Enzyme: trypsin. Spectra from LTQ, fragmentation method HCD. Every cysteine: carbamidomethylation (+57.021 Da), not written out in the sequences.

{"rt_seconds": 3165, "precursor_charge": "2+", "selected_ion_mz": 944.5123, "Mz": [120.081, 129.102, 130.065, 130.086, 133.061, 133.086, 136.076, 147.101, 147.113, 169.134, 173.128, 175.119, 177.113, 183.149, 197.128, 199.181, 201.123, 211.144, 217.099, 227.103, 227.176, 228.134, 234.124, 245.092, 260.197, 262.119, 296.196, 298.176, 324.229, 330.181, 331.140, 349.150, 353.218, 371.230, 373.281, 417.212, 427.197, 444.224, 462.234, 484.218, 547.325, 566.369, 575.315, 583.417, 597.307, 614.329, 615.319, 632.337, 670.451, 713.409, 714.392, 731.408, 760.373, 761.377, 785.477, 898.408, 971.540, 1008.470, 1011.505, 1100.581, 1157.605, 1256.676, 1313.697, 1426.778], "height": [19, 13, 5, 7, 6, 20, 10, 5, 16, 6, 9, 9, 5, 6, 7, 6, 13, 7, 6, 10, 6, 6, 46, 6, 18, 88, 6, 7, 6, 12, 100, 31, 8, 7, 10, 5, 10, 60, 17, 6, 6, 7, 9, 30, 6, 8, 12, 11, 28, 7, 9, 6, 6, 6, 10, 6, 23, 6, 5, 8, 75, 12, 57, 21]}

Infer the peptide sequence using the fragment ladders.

For the precursor at m/z 944.5123 in charge state 2+, the neutral mass is 1887.010 Da.

Stepping through the y ions from the C-terminus, beginning from water plus a proton (19.018):
y1 147.113: +128.095 = K
y2 260.197: +113.084 = L/I
y3 373.281: +113.084 = L/I
y5 583.417: +210.136 = a gap that may be L/I + P (this step gives no order)
y6 670.451: +87.034 = S
y7 785.477: +115.026 = D
y 971.540: +186.063 = a gap that may be W, or A + D, or E + G (this step gives no order)
y 1100.581: +129.041 = E
y 1157.605: +57.024 = G
y 1256.676: +99.071 = V
y 1313.697: +57.021 = G
y 1426.778: +113.081 = L/I
The last y ion falls 461.24 short of MH+, which corresponds to a gap, left open

b series, read from the N-terminus, beginning at a proton (1.007):
b2 262.119: +261.112 = a gap that may be F + N (this step gives no order)
b3 349.150: +87.031 = S
b4 462.234: +113.084 = L/I
b5 575.315: +113.081 = L/I
b6 632.337: +57.022 = G
b7 731.408: +99.071 = V

These singly charged ions give only part of the sequence: <261.112>SLLGVGE<186.063>DS<210.136>LLK. Each L may be isoleucine.

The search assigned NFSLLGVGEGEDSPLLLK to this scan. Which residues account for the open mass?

NF accounts for the 261.112 gap (calc. 261.111).
GE accounts for the 186.063 gap (calc. 186.064).
PL accounts for the 210.136 gap (calc. 210.137).
Total: 1886.999 Da calculated, 1887.010 Da from the precursor.

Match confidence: 0.99
Assigned peaks:
147.11  y1
260.20  y2
373.28  y3
583.42  y5
670.45  y6
785.48  y7
971.54  y9
1100.58  y10
1157.61  y11
1256.68  y12
1313.70  y13
1426.78  y14
262.12  b2
349.15  b3
462.23  b4
575.32  b5
632.34  b6
731.41  b7
129.10  y1-18
130.09  y1-17
245.09  b2-17
331.14  b3-18
444.22  b4-18
614.33  b6-18
615.32  b6-17
234.12  a2
547.33  a5
173.13  internal SL-28
183.15  internal PL-28
199.18  internal LL-28
201.12  internal SL
211.14  internal PL
227.18  internal LL
298.18  internal SPL
324.23  internal PLL
371.23  internal SLLG
120.08  imm F